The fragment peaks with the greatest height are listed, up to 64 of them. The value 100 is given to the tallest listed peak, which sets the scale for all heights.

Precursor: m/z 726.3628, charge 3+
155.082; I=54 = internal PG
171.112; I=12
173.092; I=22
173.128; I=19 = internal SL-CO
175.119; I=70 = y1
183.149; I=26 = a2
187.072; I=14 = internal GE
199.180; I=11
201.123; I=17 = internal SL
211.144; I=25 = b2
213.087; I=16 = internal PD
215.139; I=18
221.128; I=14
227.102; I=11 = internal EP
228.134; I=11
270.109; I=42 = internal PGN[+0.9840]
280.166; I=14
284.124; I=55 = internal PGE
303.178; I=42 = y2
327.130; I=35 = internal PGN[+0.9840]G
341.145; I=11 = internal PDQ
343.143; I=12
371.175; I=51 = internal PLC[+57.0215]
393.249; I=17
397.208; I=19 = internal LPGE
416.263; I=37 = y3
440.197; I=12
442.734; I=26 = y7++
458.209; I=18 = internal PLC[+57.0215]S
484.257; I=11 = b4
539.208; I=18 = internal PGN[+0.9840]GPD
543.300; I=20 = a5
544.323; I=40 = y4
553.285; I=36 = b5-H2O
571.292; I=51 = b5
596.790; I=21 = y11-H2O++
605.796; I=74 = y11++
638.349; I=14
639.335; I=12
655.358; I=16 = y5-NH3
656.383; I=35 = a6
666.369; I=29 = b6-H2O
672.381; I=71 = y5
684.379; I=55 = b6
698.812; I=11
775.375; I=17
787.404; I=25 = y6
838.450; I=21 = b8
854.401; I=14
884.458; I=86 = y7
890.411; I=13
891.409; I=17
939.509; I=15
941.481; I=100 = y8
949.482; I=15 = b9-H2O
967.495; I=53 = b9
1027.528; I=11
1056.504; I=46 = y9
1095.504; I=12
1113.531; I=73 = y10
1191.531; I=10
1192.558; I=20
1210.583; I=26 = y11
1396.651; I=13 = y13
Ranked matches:
* LPLC[+57.0215]SLPGEPGN[+0.9840]GPDQQLQR, 98%
PTMs: carbamidomethylation on C4 and deamidation on N12
Monoisotopic mass: 2176.0583 Da
Error: +3.8 ppm
Explained intensity: 83%
From protein: Ataxin-7-like protein 3B (ATXN7L3B, Q96GX2)
Protein positions: 72-91
Species: Homo sapiens
Observed mass: 2176.067 Da
Order not fixed by the main ion series: L1-P2, L3-C4

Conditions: Sample source (organism): Homo sapiens. Recorded for this sample: material: cell line; strain: OVCAR3. Proteins were subjected to digestion with trypsin. Acquired with HCD fragmentation.